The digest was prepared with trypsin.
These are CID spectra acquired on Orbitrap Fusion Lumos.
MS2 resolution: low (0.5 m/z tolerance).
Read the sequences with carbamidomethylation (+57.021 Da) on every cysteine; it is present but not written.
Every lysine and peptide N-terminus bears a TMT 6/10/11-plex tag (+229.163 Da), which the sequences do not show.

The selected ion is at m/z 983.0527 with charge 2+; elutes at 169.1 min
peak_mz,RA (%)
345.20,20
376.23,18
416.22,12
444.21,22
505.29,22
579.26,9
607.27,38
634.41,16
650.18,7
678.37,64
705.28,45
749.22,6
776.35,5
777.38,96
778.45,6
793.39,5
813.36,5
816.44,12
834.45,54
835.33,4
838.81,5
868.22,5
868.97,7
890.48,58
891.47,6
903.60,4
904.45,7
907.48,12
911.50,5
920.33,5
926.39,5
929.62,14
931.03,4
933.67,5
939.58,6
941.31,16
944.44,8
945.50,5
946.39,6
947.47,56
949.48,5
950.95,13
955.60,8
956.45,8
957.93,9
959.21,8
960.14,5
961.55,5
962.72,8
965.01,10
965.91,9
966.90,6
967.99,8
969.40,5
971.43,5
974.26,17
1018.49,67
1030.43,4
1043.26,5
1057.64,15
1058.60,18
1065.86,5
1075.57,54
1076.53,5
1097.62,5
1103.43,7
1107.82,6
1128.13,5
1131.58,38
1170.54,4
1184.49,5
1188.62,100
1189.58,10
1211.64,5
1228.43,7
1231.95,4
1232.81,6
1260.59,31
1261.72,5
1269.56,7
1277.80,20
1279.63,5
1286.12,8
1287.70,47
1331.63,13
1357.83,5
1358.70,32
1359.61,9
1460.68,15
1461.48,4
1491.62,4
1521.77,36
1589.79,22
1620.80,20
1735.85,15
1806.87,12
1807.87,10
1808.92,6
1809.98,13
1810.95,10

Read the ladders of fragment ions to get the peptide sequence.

Taking the precursor at m/z 983.0527 with its charge of 2+, we get a neutral mass of 1964.091 Da.

y ladder as read from the C-terminus, with water plus a proton (19.018) as the base:
y1 376.23: +357.21 = K(+229.16)
y2 505.29: +129.06 = E
y3 634.41: +129.12 = E
y4 705.28: +70.87 = A
y5 834.45: +129.17 = E
y6 947.47: +113.02 = L/I
y7 1075.57: +128.10 = Q
y8 1188.62: +113.05 = L/I
y9 1287.70: +99.08 = V
y10 1358.70: +71.00 = A
y11 1521.77: +163.07 = Y
y12 1620.80: +99.03 = V
MH+ exceeds the last y ion by 344.30, corresponding to D with the terminal +229.16

b series, read from the N-terminus, starting from a proton (1.007):
b1 345.20: +344.19 = D with the terminal +229.16
b2 444.21: +99.01 = V
b3 607.27: +163.06 = Y
b4 678.37: +71.10 = A
b5 777.38: +99.01 = V
b6 890.48: +113.10 = L/I
b7 1018.49: +128.01 = Q
b8 1131.58: +113.09 = L/I
b9 1260.59: +129.01 = E
b10 1331.63: +71.04 = A
b11 1460.68: +129.05 = E
b12 1589.79: +129.11 = E
From the last b ion to the whole peptide (MH+, less water): 357.30 = K(+229.16)

For the matched peptide, DVYAVLQLEAEEK, the calculated mass is 1964.087 Da. The masses do not tell L from I, so that choice is not read from the ladders.

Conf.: almost certain
Assigned peaks:
b1	345.20
y1	376.23
a2	416.22
b2	444.21
y2	505.29
a3	579.26
b3	607.27
y3	634.41
b4	678.37
y4	705.28
b5	777.38
b5 M+1	778.45
y5-H2O	816.44
y5	834.45
y5 M+1	835.33
b6	890.48
b6 M+1	891.47
y6	947.47
precursor-H2O^2+	974.26
b7	1018.49
y7-NH3	1058.60
y7	1075.57
y7 M+1	1076.53
b8	1131.58
y8-H2O	1170.54
y8	1188.62
y8 M+1	1189.58
b9	1260.59
b9 M+1	1261.72
y9	1287.70
b10	1331.63
y10	1358.70
y10 M+1	1359.61
b11	1460.68
b11 M+1	1461.48
y11	1521.77
b12	1589.79
y12	1620.80